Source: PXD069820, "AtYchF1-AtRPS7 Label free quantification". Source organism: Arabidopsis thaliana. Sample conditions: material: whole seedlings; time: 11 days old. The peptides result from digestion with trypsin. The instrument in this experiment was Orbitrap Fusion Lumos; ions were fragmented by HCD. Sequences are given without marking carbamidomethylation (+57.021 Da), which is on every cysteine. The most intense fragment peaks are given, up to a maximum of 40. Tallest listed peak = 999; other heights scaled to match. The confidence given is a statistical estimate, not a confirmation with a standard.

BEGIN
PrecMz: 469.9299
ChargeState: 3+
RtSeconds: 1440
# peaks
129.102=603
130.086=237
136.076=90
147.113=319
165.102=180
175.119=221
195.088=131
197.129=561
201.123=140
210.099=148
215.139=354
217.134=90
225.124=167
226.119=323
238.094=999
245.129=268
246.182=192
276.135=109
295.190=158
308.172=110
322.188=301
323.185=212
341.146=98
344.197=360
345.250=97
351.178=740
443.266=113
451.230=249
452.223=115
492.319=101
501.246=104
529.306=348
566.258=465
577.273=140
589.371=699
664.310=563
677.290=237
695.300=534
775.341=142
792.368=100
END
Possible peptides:
1. [+43.0058]-GHLPENKPFVVK - 0.85
Modified residues: carbamylation on the N-terminus
Chemical formula: C65H102N18O17
Calculated monoisotopic mass: 1406.7670 Da
Precursor mass error: +0.6 ppm
Matched intensity: 50%
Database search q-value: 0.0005
What each peak is: y1-H2O at 129.102 | y1-NH3 at 130.086 | y1 at 147.113 | a2 at 210.099 | b2 at 238.094 | y2 at 246.182 | y5++ at 295.190 | a3 at 323.185 | internal PEN at 341.146 | internal PFV at 344.197 | y3 at 345.250 | b3 at 351.178 | internal PFVV at 443.266 | y4 at 492.319 | y9++ at 529.306 | b5 at 577.273 | y5 at 589.371